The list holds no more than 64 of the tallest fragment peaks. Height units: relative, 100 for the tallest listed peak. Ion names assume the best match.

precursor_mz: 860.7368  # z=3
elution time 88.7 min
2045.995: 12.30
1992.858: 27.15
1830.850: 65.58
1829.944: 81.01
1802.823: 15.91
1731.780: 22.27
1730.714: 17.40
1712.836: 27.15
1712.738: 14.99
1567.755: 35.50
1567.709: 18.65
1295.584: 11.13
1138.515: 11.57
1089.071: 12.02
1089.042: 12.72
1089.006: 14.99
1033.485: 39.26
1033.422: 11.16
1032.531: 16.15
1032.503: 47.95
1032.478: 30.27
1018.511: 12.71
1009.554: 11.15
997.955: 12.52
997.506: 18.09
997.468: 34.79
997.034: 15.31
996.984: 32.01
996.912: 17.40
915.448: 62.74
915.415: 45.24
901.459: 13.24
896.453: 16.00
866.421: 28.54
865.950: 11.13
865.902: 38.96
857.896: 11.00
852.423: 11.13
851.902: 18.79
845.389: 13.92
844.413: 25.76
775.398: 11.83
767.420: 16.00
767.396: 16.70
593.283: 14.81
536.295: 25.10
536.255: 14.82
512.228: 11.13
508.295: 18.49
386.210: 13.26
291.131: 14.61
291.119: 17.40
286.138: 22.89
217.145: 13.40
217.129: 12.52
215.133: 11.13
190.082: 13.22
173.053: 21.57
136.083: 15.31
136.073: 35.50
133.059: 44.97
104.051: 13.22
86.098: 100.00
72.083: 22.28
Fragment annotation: 72.083 is immonium V; 86.098 is immonium L/I; 133.059 is y1; 136.073 is immonium Y; 173.053 is y2-NH3; 190.082 is y2; 286.138 is b3; 291.131 is y3; 386.210 is y4-H2O; 508.295 is a5; 536.295 is b5; 775.398 is b14-H2O²⁺; 865.902 is b15²⁺; 915.448 is b16²⁺; 996.984 is b17²⁺; 1032.503 is b18²⁺; 1089.042 is b19²⁺; 1567.755 is b14; 1712.836 is b15-H2O; 1829.944 is b16; 2045.995 is b18-H2O
Matches:
1) VGELHGVYRPEENSYVYALLTGN (confidence 0.99)
PTMs: none | Elemental formula: C116H174N30O37 | Precursor error: -29.8 ppm | Intensity explained: 46% | Cleavages seen: 11 of 22 | Order not shown by the fragments: V1-E3, L4-H5, G6-S14

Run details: Conditions of this sample: organism: Lactobacillus reuteri; strain: ATCC 23272; material: cell pellet; time: 60 h growth; medium: MRS broth, anaerobic. Digestion was done with trypsin. Acquired on TripleTOF 5600.